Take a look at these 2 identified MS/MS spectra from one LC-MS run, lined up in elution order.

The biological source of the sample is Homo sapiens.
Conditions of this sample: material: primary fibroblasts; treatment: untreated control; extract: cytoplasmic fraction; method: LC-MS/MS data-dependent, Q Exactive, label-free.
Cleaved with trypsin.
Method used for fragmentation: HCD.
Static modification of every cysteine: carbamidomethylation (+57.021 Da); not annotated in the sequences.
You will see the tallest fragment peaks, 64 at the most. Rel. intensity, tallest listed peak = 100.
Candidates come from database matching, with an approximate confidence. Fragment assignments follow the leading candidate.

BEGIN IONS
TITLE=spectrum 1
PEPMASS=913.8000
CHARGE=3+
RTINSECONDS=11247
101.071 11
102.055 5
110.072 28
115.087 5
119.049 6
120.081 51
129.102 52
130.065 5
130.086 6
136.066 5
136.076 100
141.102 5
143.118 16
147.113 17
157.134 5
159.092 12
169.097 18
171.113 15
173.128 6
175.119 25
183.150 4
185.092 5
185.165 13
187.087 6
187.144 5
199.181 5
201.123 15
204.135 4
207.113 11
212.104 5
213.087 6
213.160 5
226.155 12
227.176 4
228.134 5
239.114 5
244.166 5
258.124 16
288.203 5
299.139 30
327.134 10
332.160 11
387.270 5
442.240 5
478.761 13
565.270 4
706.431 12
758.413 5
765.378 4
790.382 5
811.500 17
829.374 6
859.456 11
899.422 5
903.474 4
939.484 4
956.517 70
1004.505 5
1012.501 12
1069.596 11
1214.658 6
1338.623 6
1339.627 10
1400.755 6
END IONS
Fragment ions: y1 +R 175.119, y2 +L 288.203, y3 +V 387.270, y6 +QQD 758.413, y7 +T 859.456, y8 +P 956.517, y8^2 478.761, y9 +L 1069.596, y12 +PAY 1400.755, b2 +YY 327.134, b11 1338.623, y8-NH3 939.484, y10-H2O 1214.658, a2 299.139, internal-PAY 332.160, internal-DRVA 442.240, imm Q 101.071, imm Y 136.076, b11 13C 1339.627
Plausible peptides:
  YYLNDLDRVADPAYLPTQQDVLR with an M+1 precursor: strong, 90%

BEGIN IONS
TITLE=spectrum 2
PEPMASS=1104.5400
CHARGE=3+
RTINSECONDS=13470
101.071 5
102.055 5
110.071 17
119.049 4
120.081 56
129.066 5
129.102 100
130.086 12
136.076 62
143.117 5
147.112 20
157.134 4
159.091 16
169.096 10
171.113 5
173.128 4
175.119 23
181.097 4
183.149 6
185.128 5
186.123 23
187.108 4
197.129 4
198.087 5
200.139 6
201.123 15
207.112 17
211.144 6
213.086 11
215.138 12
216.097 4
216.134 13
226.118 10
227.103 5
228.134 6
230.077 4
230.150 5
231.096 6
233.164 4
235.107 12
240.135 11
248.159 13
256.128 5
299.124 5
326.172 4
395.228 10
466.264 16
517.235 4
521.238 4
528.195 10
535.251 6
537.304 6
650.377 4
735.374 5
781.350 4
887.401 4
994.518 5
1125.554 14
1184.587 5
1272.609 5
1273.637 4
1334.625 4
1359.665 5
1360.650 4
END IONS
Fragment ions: y1 +K 147.112, y2 +T 248.159, y3 +F 395.228, y4 +A 466.264, y5 +A 537.304, y6 +L 650.377, y9 +NTE 994.518, y10 +M 1125.554, y11 +F 1272.609, y12 +S 1359.665, b2 +YA 235.107, b5 +GKD 535.251, y1-H2O 129.102, y1-NH3 130.086, y2-H2O 230.150, b5-H2O 517.235, a2 207.112, imm E 102.055, imm F 120.081, imm Y 136.076
Plausible peptides:
  YAGKDGYNYTLSKTEFLSFMNTELAAFTK with an M+1 precursor: strong, 85%